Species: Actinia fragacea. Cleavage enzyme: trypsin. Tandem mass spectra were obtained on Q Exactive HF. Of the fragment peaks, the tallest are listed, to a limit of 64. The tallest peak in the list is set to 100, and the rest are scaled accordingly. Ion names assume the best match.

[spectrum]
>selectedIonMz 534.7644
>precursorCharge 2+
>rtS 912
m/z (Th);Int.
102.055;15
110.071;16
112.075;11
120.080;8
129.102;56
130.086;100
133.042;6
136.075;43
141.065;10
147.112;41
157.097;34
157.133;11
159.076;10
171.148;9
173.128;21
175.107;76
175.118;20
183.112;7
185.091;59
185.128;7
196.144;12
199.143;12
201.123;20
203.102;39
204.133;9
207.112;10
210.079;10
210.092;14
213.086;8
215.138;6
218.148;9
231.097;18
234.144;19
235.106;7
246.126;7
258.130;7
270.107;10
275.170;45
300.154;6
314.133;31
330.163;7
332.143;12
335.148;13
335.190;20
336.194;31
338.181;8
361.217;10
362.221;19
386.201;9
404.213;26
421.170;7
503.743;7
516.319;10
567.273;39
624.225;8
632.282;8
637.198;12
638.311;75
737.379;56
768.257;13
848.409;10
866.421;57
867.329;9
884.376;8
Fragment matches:
- imm(E), 102.055
- y1-H2O, 129.102
- y1-NH3, 130.086
- imm(Y), 136.075
- y1, 147.112
- a2, 175.107
- b2-H2O, 185.091
- y2-NH3, 201.123
- b2, 203.102
- int(AY-CO), 207.112
- int(TE-H2O), 213.086
- y2, 218.148
- int(TE), 231.097
- int(AY), 235.106
- y3, 275.170
- int(EVA), 300.154
- b3-H2O, 314.133
- int(TEV), 330.163
- b3, 332.143
- y4-H2O, 386.201
- y4, 404.213
- int(AYEG), 421.170
- y5, 567.273
- y6, 638.311
- y7, 737.379
- y8-H2O, 848.409
- y8, 866.421
Assignment: TTEVAYEGAK
ID confidence: 0.99
PTMs: none
Calculated monoisotopic mass: 1067.5135 Da
Precursor mass error: +0.7 ppm
Cleavages seen: 8 of 9
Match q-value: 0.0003
Protein match: Uncharacterized protein LOC116300171 (LOC116300171, A0A6P8IEV8)